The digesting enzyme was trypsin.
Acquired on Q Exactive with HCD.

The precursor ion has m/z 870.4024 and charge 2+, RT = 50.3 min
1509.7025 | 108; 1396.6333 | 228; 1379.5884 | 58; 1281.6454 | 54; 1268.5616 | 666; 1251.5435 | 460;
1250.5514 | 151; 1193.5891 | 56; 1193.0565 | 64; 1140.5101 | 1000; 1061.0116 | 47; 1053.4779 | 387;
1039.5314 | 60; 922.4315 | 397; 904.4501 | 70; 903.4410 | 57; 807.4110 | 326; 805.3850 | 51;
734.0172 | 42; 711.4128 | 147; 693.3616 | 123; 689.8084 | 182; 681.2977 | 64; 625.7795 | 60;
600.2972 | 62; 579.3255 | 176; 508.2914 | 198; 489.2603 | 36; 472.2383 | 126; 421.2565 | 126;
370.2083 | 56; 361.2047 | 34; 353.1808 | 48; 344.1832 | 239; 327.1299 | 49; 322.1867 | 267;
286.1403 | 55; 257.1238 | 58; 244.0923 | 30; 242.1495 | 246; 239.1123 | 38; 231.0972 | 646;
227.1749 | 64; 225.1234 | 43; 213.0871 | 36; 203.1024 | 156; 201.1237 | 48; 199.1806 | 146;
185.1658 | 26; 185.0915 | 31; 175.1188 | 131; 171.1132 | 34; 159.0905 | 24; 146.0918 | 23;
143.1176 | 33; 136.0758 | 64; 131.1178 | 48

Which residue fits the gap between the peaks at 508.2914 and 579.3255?
Gap 71.0341: alanine (A), residue mass 71.0371.

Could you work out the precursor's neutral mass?
In daltons, 1738.790, from (m/z − 1.00728) × 2.

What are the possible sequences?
{"TELQQSMDNNASVFR": 0.99}

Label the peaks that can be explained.
y1 175.1188
y2 322.1867
y3 421.2565
y4 508.2914
y5 579.3255
y6 693.3616
y7 807.4110
y8 922.4315
y9 1053.4779
y10 1140.5101
y11 1268.5616
y12 1396.6333
y13 1509.7025
b2 231.0972
b3 344.1832
b4 472.2383
b5 600.2972
y11-H2O 1250.5514
y11-NH3 1251.5435
y11-H2O²⁺ 625.7795
y12-NH3 1379.5884
y12-H2O²⁺ 689.8084
b2-H2O 213.0871
a2 203.1024
int LQ 242.1495
int QQ 257.1238
int LQQ 370.2083

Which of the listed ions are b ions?
b2, b3, b4 and b5.

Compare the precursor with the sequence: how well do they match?
theoretical_mz=870.4045; error=-2.4 ppm.

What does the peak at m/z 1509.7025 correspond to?
The peak at m/z 1509.7025 is assigned to y13, which represents the last 13 residues (LQQSMDNNASVFR), charge 1+.